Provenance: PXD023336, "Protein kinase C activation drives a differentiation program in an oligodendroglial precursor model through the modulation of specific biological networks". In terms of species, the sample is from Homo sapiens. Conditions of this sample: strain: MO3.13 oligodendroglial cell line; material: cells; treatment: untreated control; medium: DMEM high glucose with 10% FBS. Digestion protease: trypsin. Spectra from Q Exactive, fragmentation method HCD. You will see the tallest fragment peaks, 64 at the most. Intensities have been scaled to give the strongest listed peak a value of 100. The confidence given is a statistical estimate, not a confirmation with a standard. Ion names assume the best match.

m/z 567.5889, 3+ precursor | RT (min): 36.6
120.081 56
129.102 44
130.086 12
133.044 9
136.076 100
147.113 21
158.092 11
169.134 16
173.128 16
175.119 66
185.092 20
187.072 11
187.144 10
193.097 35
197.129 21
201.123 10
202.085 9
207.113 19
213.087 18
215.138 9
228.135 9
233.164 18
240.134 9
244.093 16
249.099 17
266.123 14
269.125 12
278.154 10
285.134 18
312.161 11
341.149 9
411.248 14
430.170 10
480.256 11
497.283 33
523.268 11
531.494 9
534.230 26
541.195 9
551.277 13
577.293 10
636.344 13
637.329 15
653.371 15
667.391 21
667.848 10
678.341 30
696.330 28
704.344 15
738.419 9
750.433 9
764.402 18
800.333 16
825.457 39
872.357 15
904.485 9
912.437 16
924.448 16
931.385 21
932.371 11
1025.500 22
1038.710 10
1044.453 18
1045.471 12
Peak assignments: 136.076 immonium Y; 175.119 y1; 931.385 y7; 1044.453 y8; 800.333 y6; 158.092 y1-NH3; 430.170 internal EYH; 133.044 immonium C(cam); 228.135 b2
Peptide call: VQEYHIMSSC[Carbamidomethyl]YQR (90%)
Mods: carbamidomethylation on C10
Chemical formula: C72H109N21O23S2
Matched intensity: 22%
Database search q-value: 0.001
Source protein: Fanconi anemia group D2 protein (FANCD2, Q9BXW9)
Protein's organism: Homo sapiens
Measured neutral mass: 1699.745 Da
Order not shown by the fragments: V1-Q2, E3-H5, S8-Q12